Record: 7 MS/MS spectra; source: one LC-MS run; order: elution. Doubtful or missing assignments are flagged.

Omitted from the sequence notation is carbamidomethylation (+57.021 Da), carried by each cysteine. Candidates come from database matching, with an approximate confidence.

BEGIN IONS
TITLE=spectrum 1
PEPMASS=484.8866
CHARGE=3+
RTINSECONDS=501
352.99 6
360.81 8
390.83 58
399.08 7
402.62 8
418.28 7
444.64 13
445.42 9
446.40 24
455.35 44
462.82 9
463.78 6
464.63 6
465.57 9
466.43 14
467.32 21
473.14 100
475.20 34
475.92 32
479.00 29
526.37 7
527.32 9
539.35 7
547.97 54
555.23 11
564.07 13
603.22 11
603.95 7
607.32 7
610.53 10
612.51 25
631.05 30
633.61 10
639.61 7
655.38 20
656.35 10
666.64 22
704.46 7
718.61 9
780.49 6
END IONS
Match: QTEGQEPQHQDR - 95%
Peak annotations: {"390.83": "y6^2", "547.97": "y9^2", "455.35": "y7^2", "479.00": "prec-H2O^3", "612.51": "y10^2", "555.23": "y4", "418.28": "y3", "526.37": "b5-H2O", "399.08": "b4-NH3", "780.49": "y6"}

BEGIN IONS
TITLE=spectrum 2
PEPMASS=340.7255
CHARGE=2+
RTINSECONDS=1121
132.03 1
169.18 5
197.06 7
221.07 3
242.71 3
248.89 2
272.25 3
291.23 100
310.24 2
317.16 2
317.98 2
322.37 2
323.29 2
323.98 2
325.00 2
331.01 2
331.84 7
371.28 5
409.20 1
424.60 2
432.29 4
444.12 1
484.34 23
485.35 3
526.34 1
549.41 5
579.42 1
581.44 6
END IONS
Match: none found

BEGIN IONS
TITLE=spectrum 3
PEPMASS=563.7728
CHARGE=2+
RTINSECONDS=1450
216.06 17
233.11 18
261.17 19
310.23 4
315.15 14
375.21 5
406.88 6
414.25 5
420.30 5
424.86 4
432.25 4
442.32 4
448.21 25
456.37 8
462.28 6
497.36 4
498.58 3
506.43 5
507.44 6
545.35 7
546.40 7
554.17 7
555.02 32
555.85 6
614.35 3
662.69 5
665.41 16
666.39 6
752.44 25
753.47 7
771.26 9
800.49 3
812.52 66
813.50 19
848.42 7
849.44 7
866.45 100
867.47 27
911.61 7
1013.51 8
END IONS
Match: MELSEYLNK - 70%
Peak annotations: {"866.45": "y7 or b7", "555.02": "prec-H2O^2", "261.17": "b2 or y2", "233.11": "a2"}

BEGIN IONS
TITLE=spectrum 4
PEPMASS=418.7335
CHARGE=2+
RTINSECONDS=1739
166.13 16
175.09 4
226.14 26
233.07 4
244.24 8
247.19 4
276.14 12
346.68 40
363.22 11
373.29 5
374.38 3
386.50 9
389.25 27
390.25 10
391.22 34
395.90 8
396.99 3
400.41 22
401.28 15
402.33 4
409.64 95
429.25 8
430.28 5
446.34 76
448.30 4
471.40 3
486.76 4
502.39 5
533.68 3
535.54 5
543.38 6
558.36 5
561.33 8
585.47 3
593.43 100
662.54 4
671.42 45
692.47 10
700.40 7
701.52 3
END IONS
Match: GSVFGLTR - 98%
Peak annotations: {"593.43": "y5", "409.64": "prec-H2O^2", "446.34": "y4", "346.68": "y6^2", "391.22": "b4", "389.25": "y3", "226.14": "b3-H2O", "276.14": "y2", "363.22": "a4", "390.25": "y3 M+1", "692.47": "y6", "244.24": "b3", "561.33": "b6", "429.25": "y4-NH3", "543.38": "b6-H2O", "373.29": "b4-H2O", "175.09": "y1", "448.30": "b5", "662.54": "b7"}

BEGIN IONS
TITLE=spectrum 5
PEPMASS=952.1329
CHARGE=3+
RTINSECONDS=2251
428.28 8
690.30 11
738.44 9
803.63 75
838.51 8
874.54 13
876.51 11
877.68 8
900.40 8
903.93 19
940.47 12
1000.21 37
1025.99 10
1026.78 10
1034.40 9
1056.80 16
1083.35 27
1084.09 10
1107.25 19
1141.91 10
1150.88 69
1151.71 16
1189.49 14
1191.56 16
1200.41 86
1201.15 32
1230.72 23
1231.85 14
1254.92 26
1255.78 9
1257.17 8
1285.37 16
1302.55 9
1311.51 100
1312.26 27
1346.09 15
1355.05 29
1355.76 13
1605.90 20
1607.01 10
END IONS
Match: unassigned

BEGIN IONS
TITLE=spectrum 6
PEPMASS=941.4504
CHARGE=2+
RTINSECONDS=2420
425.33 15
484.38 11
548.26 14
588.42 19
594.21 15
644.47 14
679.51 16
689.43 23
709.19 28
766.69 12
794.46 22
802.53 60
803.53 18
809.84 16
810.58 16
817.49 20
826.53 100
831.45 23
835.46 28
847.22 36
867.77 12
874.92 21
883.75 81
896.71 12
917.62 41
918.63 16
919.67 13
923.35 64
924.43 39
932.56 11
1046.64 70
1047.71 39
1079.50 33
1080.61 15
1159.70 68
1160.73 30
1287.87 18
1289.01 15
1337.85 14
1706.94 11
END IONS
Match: unknown

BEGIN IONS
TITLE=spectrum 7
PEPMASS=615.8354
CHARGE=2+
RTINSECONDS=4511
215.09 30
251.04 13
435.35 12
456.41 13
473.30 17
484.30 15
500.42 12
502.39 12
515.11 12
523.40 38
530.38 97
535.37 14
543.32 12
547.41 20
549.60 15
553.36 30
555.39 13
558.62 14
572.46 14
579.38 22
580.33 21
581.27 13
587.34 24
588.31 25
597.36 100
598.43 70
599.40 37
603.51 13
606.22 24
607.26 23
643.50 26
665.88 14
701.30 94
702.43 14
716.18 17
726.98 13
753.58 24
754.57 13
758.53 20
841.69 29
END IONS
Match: none found

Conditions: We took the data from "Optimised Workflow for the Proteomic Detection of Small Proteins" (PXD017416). The biological source of the sample is Bacillus subtilis subsp. subtilis str. 168. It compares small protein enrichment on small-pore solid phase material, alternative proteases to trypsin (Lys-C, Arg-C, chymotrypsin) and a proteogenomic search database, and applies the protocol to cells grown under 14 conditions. Conditions of this sample: strain: 168 trp+; material: cells (intracellular proteins); extract: Arg-C digest; method: LTQ Orbitrap Elite, CID. The protein sample was treated with trypsin for digestion. Precursor fragmentation: CID. Fragment tolerance: 0.5 m/z.